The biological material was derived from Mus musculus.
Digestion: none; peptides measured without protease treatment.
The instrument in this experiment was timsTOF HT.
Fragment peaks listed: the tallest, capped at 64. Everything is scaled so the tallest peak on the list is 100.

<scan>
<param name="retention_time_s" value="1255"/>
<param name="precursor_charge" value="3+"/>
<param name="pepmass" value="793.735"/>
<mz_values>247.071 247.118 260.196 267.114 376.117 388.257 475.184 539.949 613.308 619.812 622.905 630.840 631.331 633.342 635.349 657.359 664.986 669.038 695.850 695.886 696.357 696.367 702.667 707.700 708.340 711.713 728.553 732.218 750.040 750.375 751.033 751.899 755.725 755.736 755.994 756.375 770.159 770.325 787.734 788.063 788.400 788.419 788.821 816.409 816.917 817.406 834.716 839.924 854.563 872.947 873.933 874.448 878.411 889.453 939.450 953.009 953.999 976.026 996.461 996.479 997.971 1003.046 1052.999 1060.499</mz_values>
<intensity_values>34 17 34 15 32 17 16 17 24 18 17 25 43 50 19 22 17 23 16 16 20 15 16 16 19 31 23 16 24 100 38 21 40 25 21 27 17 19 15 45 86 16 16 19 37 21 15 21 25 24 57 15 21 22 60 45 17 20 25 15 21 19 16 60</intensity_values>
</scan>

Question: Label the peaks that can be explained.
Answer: 260.196 y2 +KL, 388.257 y3 +Q, 633.342 y5 +MN, 953.009 y16++, 711.713 y18+++ +EV, 247.071 b2 +DM, 376.117 b3 +E, 475.184 b4 +V, 630.840 b11++, 751.899 b13++ +EL, 816.409 b14++ +E, 873.933 b15++ +D, 939.450 b16++ +M, 996.479 b17++ +N, 1060.499 b18++ +Q, 787.734 precursor-H2O+++, 788.063 precursor-NH3+++, 788.400 precursor-NH3+++ isotope, 816.917 b14++ isotope

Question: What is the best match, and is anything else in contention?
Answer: DMEVKVQKSSKELEDMNQKL
Probability correct: 99%
Alternative assignments: -